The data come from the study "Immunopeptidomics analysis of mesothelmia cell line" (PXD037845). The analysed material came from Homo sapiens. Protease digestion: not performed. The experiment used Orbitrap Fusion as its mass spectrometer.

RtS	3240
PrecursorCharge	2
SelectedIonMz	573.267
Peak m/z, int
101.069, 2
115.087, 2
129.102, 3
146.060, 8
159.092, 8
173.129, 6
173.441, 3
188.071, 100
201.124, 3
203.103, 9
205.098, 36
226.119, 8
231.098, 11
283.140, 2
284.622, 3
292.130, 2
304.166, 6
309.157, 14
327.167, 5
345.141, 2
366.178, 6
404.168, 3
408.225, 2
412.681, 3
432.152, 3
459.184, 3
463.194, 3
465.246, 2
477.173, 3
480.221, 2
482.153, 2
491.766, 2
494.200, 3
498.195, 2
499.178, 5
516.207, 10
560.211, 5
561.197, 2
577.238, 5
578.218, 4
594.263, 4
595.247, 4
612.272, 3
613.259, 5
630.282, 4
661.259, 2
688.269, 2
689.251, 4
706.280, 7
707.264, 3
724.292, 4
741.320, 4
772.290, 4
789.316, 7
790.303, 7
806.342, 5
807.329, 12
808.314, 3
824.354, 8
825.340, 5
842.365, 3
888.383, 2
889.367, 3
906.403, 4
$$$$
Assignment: TENNGPQTVW
Est. probability: 0.99
Close rivals: none close
Calculated monoisotopic mass: 1144.5149 Da
Backbone bonds with an ion: 8 of 9
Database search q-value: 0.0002
Protein's organism: Homo sapiens
Order not fixed by the main ion series: T1-E2
Fragment annotation:
205.098 y1
304.166 y2
231.098 b2
345.141 b3
459.184 b4
516.207 b5
613.259 b6
741.320 b7
842.365 b8
498.195 b5-H2O
499.178 b5-NH3
595.247 b6-H2O
724.292 b7-NH3
824.354 b8-H2O
825.340 b8-NH3
203.103 a2
283.140 internal-GPQ
309.157 internal-PQT-H2O
327.167 internal-PQT
159.092 imm(W)